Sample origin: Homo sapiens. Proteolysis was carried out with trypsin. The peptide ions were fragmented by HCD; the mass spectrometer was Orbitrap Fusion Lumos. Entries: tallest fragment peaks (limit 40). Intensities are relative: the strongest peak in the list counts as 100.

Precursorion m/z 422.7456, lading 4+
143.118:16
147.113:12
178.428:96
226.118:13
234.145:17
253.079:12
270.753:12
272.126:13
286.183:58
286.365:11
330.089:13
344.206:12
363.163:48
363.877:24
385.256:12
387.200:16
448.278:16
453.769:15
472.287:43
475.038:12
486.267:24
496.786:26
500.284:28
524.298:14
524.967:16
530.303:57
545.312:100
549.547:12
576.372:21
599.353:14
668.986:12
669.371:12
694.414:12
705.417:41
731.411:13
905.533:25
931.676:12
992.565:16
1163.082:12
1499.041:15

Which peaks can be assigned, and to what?
y1 (147.113); y2 (234.145); y4 (448.278); y5 (576.372); y6 (705.417); y8 (905.533); y9 (992.565); y9 2+ (496.786); y10 2+ (545.312); y10 3+ (363.877); y13 2+ (694.414); y15 3+ (530.303); b5 (486.267); b6 (599.353); y6-H2O 2+ (344.206); int. PSS (272.126); int. SNKG (387.200)

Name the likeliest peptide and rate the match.
* VSNKGLPSSIEKTISK: high